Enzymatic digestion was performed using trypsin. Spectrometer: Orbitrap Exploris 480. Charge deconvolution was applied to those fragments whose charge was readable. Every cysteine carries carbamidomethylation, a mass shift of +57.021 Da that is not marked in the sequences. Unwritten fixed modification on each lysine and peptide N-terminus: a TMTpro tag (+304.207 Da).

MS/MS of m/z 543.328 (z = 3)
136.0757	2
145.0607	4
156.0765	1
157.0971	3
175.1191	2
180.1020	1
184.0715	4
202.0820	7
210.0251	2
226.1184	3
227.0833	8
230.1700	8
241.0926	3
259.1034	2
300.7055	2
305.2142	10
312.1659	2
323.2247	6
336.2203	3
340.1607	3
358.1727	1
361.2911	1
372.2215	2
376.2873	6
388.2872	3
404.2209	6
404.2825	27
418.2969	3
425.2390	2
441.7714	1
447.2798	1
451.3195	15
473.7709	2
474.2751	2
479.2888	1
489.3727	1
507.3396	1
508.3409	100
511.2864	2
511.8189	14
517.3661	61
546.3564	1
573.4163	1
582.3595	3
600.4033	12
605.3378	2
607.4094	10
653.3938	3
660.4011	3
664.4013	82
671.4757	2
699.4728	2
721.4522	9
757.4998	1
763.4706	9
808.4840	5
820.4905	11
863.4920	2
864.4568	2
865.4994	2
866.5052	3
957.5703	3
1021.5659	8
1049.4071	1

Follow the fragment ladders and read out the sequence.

Precursor m/z = 543.328, charge = 3+, neutral mass = 1626.962 Da.

Reading from the C-terminal end, the y series starts at water plus a proton (19.018):
y1 451.3195: +432.3017 = K(+304.21)
y2 508.3409: +57.0214 = G
y3 607.4094: +99.0685 = V
y? 721.4522: +114.0428 = maybe N, or G + G
y? 808.4840: +87.0318 = S
y? 865.4994: +57.0154 = G
The last y ion falls 762.47 short of MH+, which corresponds to a gap that this step does not resolve

Beginning at a proton (1.007), read the b ions from the N-terminus:
b1 404.2825: +403.2752 = V with the terminal +304.21
b2 517.3661: +113.0836 = L/I
b3 664.4013: +147.0352 = M(+15.99)
b4 763.4706: +99.0693 = V
b5 820.4905: +57.0199 = G
b? 1021.5659: +201.0754 = tentatively N + S, order unknown
The last b ion falls 588.39 short of MH+ minus water, which corresponds to tentatively K(+304.21) + R, order unknown

Putting the steps together: VLM[Oxidation]VGS<114.0428>VGK. This is not a full sequence. Each L may be isoleucine.

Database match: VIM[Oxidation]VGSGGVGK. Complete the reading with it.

GG accounts for the 114.0428 gap (calc. 114.043).
Calculated mass 1626.962 Da; observed 1626.962 Da.

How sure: near certain, 99%
Annotated peaks: internal-GS 145.0607, internal-VG 157.0971, internal-GSG-H2O 184.0715, internal-GSG 202.0820, internal-GSGG 259.1034, whole tag 305.2142, a1 376.2873, b1 404.2825, y1 451.3195, y8-NH3 2+ 474.2751, a2 489.3727, y2 508.3409, b2 517.3661, b3-CH4SO 600.4033, y3 607.4094, b3 664.4013, b4-CH4SO 699.4728, y5 721.4522, b4 763.4706, y6 808.4840, b5 820.4905, y7 865.4994, b8-CH4SO 957.5703, b8 1021.5659